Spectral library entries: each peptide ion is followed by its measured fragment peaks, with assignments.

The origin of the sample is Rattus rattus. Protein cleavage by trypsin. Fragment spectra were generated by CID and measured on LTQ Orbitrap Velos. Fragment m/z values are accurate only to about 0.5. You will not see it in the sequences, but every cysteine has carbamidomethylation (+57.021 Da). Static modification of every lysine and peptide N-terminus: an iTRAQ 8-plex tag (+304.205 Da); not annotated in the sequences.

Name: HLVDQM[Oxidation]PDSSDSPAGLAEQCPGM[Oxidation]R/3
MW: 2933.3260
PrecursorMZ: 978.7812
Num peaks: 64
412.30 17
442.30 12 b_1
476.26 32 y_4
522.85 7 b_6++
555.30 15 b_2
572.25 17
628.95 9 b_8++
636.32 29 y_5
637.31 8 y_5 M+1
651.80 16 y_12++
652.51 13
654.48 24 b_3
700.38 9
764.47 31 y_6
765.40 8 y_6 M+1
769.54 36 b_4
770.55 8 b_4 M+1
773.32 14 b_11++
774.12 12
808.11 19 b_12-H2O++
817.28 23 b_12++
829.45 12
865.72 9 b_13++
893.37 51 y_7
894.42 14 y_7 M+1
897.63 25 b_5 or y_17++
900.55 100
901.52 47
902.48 12
929.72 34 b_15++
946.21 28 y_18++
947.18 12
986.33 12 b_16++
1021.72 23 b_17++
1022.73 11
1043.54 7
1044.63 55 b_6
1045.60 21 b_6 M+1
1046.66 9
1070.61 8
1077.62 18 y_9
1078.54 8 y_9 M+1
1085.94 13 b_18++
1086.74 20
1134.56 38 y_10
1135.51 22 y_10 M+1
1150.32 34 b_19++
1151.26 17
1184.73 9
1205.57 7 y_11
1221.73 7
1230.38 31 b_20++
1231.29 13
1256.57 12 b_8
1302.61 37 y_12
1303.58 21 y_12 M+1
1304.56 10
1389.57 16 y_13
1390.60 8 y_13 M+1
1545.68 12 b_11
1546.65 9 b_11 M+1
1614.59 8
1632.72 11 b_12
1633.69 12 b_12 M+1
Posterior probability: 0.99

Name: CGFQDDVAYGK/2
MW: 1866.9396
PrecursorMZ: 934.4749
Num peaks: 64
374.27 18
451.33 16 y_1
465.24 20 b_1
508.31 30 y_2
522.24 10 b_2
641.36 15 a_3
669.35 19 b_3
670.40 7 b_3 M+1
671.44 34 y_3
672.45 6 y_3 M+1
742.47 29 y_4
743.42 10 y_4 M+1
797.46 26 b_4
798.47 6 b_4 M+1
841.58 58 y_5
842.54 15 y_5 M+1
880.00 8
880.73 16
889.35 7
904.58 6
912.49 8 b_5
956.59 49 y_6
957.59 16 y_6 M+1
1026.62 8
1027.49 100 b_6
1028.48 38 b_6 M+1
1071.60 16 y_7
1072.58 6 y_7 M+1
1126.56 40 b_7
1127.50 12 b_7 M+1
1179.58 6 b_8-H2O
1182.62 9 y_8-NH3
1197.55 45 b_8
1198.54 23 b_8 M+1
1199.64 11 y_8
1342.58 6 b_9-H2O
1346.62 7 y_9
1360.55 28 b_9
1361.57 18 b_9 M+1
1403.66 29 y_10
1404.68 19 y_10 M+1
1417.59 14 b_10
1418.59 8 b_10 M+1
1434.57 17
1435.62 11
1545.65 17
1546.69 20
1547.68 9
1562.82 11
1563.67 100
1564.68 64
1565.69 7
1645.64 7
1647.61 14
1648.63 12
1649.65 30
1650.64 22
1719.73 6
1721.73 11
1722.78 10
1723.76 12
1724.72 6
1725.78 11
1726.73 8
Posterior probability: 0.99